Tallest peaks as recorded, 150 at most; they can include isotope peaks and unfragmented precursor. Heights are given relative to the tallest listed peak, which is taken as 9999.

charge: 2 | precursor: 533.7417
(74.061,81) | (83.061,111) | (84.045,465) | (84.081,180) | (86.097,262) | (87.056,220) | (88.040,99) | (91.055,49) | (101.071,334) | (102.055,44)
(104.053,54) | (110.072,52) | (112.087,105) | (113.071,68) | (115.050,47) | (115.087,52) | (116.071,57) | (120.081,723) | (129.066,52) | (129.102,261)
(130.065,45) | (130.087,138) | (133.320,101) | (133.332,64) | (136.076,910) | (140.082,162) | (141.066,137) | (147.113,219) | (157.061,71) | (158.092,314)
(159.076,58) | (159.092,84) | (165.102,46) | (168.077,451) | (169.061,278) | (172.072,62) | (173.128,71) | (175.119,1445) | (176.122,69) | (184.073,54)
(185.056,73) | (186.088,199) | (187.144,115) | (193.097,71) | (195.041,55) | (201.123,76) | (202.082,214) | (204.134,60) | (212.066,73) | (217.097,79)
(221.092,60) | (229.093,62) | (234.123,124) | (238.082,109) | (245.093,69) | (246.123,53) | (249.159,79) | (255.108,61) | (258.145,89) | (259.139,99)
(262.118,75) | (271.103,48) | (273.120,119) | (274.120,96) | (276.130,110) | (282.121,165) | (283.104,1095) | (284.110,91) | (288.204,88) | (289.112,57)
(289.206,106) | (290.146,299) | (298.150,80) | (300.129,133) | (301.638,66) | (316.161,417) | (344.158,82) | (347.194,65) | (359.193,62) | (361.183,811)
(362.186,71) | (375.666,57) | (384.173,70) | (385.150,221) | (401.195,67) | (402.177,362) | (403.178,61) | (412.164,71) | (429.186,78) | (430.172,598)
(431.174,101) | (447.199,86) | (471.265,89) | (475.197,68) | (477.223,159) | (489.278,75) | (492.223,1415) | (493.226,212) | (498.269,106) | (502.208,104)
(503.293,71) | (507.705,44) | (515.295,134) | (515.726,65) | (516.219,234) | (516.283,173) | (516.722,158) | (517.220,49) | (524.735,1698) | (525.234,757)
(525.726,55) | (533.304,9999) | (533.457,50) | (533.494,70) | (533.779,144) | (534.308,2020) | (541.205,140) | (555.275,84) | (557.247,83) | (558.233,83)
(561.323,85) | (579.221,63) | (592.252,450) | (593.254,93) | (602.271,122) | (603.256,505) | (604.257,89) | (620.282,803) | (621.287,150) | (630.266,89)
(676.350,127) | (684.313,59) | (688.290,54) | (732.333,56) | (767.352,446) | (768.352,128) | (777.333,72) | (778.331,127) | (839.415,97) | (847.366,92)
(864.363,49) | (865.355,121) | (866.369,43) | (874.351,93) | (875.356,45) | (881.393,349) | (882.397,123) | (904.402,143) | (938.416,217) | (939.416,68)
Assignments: y1 at 175.119; y2 at 290.146; y3 at 361.183; y4 at 492.223; y5 at 620.282; y6 at 767.352; y7 at 881.393; y8 at 938.416; b2 at 186.088; b3 at 300.129; b4 at 447.199; b7 at 777.333; y2-NH3 at 273.120; y3-NH3 at 344.158; y4-NH3 at 475.197; y5-H2O at 602.271; y5-NH3 at 603.256; y5-H2O(2+) at 301.638; y6-NH3(2+) at 375.666; y7-NH3 at 864.363; b2-H2O at 168.077; b2-NH3 at 169.061; b3-H2O at 282.121; b3-NH3 at 283.104; b4-H2O at 429.186; b4-NH3 at 430.172; b5-H2O at 557.247; b5-NH3 at 558.233; b6-H2O at 688.290; b8-H2O at 874.351; a1 at 101.071; a2 at 158.092; parent-H2O(2+) at 524.735; int GN at 172.072; int NF-CO at 234.123; int NF at 262.118; imm Q-NH3 at 84.045; imm N at 87.056; imm D at 88.040; imm M at 104.053; imm R-NH3 at 112.087; imm F at 120.081; y1 M+1 at 176.122; b3-NH3 M+1 at 284.110; y3 M+1 at 362.186; b4-NH3 M+1 at 431.174; y4 M+1 at 493.226; parent-H2O(2+) M+1 at 525.234; y5-NH3 M+1 at 604.257; y5 M+1 at 621.287; y6 M+1 at 768.352; b8-H2O M+1 at 875.356; y7 M+1 at 882.397; y8 M+1 at 939.416
Potential peptides:
- QGNFQMADR | 99%
Theoretical neutral mass: 1065.4662 Da
Matched intensity: 42%
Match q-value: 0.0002
Species: Segatella baroniae
Residues whose order the peaks leave open: none
Probable second peptide in the scan: NNYDTLAEK, 2+, precursor 534.25. Ions: y1 at 147.113; b2 at 229.093; y3 at 347.194; y5 at 561.323; y6 at 676.350; y7 at 839.415

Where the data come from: Biological source: Segatella baroniae B14. Sample conditions: strain: B14; material: cells; medium: M2-B. Proteins were proteolysed with trypsin. Which instrument and fragmentation? Q Exactive HF and HCD.